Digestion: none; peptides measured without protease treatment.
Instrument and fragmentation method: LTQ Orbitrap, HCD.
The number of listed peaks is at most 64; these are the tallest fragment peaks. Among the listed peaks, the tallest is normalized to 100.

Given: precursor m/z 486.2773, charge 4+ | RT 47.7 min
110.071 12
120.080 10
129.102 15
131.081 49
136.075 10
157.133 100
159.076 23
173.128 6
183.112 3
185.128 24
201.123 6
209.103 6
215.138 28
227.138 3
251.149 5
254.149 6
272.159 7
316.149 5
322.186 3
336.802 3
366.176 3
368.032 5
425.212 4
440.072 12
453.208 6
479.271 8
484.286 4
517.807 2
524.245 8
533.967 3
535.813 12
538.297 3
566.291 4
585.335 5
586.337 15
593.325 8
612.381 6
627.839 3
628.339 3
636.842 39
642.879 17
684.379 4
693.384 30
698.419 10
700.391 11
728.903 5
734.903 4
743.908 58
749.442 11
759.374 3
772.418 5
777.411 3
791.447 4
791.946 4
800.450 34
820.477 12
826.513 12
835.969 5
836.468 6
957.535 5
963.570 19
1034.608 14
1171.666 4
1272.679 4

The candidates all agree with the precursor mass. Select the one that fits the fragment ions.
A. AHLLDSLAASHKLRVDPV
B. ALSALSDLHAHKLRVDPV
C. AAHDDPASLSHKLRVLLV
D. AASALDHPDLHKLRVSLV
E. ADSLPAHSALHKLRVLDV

Selected: B, ALSALSDLHAHKLRVDPV. Matched fragment ions of the b and y series: 7 for A, 17 for B, 0 for C, 0 for D and 0 for E.

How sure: firm, 99%
Matched peaks:
215.138	y2 +PV
585.335	y5 +RVD
698.419	y6 +L
826.513	y7 +K
963.570	y8 +H
1034.608	y9 +A
517.807	y9++
1171.666	y10 +H
586.337	y10++
642.879	y11++ +L
700.391	y12++ +D
743.908	y13++ +S
800.450	y14++ +L
533.967	y14+++
835.969	y15++ +A
185.128	b2 +AL
272.159	b3 +S
734.903	y13-H2O++
791.447	y14-H2O++
254.149	b3-H2O
157.133	a2
131.081	int. SA-CO
159.076	int. SA
173.128	int. LS-CO
183.112	int. LS-H2O
201.123	int. LS
209.103	int. HA
251.149	int. LH
316.149	int. LSD
322.186	int. LHA
366.176	int. DLH
453.208	int. SDLH
484.286	int. LRVD
110.071	immonium H
791.946	y14-H2O++ isotope
836.468	y15++ isotope